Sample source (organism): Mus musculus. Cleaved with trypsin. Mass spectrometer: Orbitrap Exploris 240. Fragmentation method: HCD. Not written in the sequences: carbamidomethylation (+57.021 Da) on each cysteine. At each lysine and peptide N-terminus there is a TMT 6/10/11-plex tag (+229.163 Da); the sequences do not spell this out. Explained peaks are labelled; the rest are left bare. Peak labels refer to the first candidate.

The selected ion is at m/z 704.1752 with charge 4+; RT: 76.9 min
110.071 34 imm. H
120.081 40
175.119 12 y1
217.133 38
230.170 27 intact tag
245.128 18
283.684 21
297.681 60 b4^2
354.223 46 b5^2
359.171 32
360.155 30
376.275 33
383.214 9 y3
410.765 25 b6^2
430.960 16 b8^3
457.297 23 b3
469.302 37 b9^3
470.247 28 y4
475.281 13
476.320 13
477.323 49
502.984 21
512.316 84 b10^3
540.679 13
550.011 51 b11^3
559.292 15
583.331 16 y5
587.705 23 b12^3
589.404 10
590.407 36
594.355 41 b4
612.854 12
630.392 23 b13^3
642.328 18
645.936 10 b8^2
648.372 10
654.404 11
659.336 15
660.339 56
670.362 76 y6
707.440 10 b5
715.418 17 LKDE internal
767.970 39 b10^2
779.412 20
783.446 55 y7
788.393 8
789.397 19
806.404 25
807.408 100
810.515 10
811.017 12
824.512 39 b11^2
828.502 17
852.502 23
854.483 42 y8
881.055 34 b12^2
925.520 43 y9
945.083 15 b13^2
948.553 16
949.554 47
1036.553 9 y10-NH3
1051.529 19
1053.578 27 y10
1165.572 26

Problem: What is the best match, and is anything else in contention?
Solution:
  GIGHLLLKDELLQAALSLSHAR, very high